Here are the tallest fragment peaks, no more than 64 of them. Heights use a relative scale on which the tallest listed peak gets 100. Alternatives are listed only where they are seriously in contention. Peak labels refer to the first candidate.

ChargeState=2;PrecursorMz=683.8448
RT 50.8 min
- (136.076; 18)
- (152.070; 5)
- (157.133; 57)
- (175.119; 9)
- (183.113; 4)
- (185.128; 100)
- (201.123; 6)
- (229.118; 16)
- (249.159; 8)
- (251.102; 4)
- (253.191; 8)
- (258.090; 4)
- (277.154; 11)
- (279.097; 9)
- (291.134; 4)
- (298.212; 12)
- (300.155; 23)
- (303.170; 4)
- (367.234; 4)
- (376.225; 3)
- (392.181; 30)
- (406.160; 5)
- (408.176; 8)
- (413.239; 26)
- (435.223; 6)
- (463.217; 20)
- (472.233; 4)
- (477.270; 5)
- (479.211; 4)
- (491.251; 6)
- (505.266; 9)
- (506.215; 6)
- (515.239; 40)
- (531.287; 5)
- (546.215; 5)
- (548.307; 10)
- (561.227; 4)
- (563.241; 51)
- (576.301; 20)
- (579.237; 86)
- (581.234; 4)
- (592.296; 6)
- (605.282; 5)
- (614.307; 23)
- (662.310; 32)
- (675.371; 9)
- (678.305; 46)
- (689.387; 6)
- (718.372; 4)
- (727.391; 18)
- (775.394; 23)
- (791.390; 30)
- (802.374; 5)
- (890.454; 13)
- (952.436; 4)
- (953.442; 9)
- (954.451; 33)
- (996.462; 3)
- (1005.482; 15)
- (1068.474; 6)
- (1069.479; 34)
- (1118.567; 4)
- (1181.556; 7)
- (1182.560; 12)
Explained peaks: [(175.12, "y1"), (579.24, "y4"), (678.31, "y5"), (791.39, "y6"), (954.45, "y7"), (1069.48, "y8"), (1182.56, "y9"), (185.13, "b2"), (298.21, "b3"), (413.24, "b4"), (576.30, "b5"), (689.39, "b6"), (515.24, "y4-CH4SO"), (561.23, "y4-H2O"), (614.31, "y5-CH4SO"), (727.39, "y6-CH4SO"), (890.45, "y7-CH4SO"), (1005.48, "y8-CH4SO"), (1118.57, "y9-CH4SO"), (157.13, "a2"), (548.31, "a5"), (201.12, "LD-CO internal"), (229.12, "LD internal"), (249.16, "YI-CO internal"), (251.10, "DY-CO internal"), (258.09, "PC[+57.0215] internal"), (277.15, "YI internal"), (279.10, "DY internal"), (300.16, "ALD internal"), (376.23, "YIV internal"), (392.18, "LDY internal"), (463.22, "ALDY internal"), (491.25, "DYIV internal"), (505.27, "LDYI internal"), (136.08, "immonium Y")]
Best match: LALDYIVPC[+57.0215]M[+15.9949]R (99%)
Modified residues: carbamidomethylation on C9 and oxidation on M10; Chemical formula: C60H99N15O17S2; Mass error: -2.5 ppm; Explained intensity: 76%; Species: Homo sapiens; Residues the ladder does not order: L1-A2, P8-M10

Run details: Source species: Homo sapiens. Conditions of this sample: strain: HEK293T; medium: DMEM with 10% fetal calf serum and 2 mM glutamine; method: Q Exactive, HCD, label-free. The peptides come from proteins digested with trypsin. Ions fragmented via HCD.